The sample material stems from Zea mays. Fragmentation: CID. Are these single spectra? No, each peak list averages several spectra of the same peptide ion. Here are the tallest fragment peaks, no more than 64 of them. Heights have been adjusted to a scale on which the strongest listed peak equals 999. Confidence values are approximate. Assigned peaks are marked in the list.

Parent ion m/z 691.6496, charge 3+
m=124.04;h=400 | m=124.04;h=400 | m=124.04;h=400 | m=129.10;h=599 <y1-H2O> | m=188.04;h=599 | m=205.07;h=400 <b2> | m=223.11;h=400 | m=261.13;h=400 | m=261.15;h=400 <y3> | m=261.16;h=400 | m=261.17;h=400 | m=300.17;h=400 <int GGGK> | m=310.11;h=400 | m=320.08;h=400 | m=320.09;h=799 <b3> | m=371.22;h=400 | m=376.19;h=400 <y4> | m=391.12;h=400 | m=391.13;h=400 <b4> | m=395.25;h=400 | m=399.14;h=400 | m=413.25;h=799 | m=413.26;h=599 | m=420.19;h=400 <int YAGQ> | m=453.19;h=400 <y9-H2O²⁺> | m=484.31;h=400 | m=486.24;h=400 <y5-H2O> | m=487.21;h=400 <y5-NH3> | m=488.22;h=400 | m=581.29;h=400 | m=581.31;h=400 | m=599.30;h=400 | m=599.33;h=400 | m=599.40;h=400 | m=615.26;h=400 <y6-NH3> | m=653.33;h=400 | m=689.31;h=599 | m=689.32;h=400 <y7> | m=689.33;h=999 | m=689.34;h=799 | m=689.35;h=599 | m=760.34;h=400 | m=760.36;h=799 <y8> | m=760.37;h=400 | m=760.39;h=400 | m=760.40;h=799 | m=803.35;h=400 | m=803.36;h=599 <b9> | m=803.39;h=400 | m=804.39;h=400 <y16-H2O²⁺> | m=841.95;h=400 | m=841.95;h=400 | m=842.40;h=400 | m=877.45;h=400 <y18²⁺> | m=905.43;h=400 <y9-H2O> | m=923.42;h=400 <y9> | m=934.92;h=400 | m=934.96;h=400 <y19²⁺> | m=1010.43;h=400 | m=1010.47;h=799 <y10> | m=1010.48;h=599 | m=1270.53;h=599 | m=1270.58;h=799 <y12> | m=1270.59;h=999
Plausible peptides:
#1 GM[Oxidation]DAGGGKLPYSYAGQQDGGK | 0.99
Modified residues: oxidation on M2 | Theoretical neutral mass: 2071.9269 Da | Matched intensity: 35% | Order not fixed by the main ion series: G1-M2, G5-L9, P10-Y11, G15-Q17, G19-K21